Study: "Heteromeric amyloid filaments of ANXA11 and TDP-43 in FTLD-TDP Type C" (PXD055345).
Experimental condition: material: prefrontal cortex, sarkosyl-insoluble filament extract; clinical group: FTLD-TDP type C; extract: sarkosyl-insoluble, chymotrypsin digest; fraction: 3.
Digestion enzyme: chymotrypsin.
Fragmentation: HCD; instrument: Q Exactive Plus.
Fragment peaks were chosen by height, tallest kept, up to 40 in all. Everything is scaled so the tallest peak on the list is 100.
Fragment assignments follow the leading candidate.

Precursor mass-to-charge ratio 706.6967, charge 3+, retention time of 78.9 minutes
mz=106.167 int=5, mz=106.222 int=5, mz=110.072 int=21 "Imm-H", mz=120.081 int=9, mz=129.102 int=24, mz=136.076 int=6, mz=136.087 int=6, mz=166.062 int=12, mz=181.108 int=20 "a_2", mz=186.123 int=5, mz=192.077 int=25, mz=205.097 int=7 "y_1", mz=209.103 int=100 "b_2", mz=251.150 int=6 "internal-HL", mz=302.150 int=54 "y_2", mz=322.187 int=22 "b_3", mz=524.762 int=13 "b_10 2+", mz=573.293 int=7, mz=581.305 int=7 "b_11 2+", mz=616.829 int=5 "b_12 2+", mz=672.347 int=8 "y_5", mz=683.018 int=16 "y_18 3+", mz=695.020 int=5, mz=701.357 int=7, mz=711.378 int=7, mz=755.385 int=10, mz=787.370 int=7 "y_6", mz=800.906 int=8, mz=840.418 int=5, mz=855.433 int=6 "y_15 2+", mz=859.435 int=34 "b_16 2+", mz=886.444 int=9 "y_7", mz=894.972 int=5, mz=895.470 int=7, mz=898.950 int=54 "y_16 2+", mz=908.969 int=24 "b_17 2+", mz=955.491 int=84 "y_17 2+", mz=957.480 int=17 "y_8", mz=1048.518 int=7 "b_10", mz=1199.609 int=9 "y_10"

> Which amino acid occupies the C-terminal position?
Tryptophan [W].

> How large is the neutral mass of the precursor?
2117.068 Da, from (m/z − 1.00728) × 3.

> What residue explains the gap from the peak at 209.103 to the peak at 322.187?
Gap 113.084: leucine or isoleucine (L/I), residue mass 113.084.

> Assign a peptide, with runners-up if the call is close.
AHLSARPADEIAVDRDVPW
Est. probability: 0.99